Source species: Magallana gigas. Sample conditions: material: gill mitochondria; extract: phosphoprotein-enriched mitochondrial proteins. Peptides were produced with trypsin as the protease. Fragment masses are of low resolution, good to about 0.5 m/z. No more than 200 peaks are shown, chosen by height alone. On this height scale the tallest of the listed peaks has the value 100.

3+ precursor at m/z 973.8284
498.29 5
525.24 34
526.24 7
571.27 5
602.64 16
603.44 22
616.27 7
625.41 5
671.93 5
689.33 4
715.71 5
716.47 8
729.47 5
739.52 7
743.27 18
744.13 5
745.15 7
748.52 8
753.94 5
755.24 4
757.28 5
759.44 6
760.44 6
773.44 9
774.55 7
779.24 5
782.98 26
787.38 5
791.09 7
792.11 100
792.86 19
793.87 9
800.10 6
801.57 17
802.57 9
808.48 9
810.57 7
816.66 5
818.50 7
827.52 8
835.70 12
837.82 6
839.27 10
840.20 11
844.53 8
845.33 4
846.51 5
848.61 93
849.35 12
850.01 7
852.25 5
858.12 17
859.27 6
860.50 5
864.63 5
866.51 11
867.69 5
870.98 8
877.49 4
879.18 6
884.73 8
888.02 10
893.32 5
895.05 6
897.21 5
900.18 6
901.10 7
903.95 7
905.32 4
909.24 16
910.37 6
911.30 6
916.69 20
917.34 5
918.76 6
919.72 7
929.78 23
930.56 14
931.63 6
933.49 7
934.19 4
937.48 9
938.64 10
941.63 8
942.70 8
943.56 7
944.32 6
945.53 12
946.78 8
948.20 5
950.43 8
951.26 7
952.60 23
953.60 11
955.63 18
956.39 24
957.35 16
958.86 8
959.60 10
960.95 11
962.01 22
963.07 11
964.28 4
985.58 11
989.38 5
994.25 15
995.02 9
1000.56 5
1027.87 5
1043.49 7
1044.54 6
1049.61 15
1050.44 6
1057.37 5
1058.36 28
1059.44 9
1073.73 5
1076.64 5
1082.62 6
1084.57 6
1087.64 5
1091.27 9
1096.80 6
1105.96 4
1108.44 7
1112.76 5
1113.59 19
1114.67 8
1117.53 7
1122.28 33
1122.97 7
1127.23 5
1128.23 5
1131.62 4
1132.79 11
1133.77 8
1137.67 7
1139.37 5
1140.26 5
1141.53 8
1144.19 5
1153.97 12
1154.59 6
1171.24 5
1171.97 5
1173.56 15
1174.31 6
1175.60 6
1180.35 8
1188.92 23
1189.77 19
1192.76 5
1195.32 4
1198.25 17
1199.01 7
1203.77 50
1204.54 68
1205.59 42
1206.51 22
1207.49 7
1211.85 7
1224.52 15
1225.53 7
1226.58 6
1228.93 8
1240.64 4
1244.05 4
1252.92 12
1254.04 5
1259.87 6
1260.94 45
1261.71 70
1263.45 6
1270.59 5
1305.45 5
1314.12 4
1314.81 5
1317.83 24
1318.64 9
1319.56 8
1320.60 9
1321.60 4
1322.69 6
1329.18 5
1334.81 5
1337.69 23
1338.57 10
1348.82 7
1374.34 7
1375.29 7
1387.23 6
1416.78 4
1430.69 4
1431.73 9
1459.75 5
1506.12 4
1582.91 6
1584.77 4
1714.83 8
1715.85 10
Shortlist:
* ATLLDYQQQYIPHGYM[Oxidation]ELTIPPSPK, 0.99
Precursor error: +3.7 ppm
Bonds covered: 13 of 24
Precursor neutral mass: 2918.463 Da
Residues the ladder does not order: T2-L3, Q9-Y10, H13-L18, P21-K25
Annotation: {"525.24": "y5", "739.52": "y7", "743.27": "y13^2", "792.11": "y14^2", "848.61": "y15^2", "994.25": "y17^2", "1058.36": "y18^2", "1122.28": "y19^2", "1203.77": "y20^2", "1260.94": "y21^2", "1317.83": "y22^2", "950.43": "y24^3", "933.49": "b8", "1224.52": "b10", "1337.69": "b11", "1091.27": "b18^2", "1141.53": "b19^2", "1198.25": "b20^2", "1320.60": "b11-NH3", "526.24": "y5 M+1", "1225.53": "b10 M+1", "1321.60": "b11-NH3 M+1"}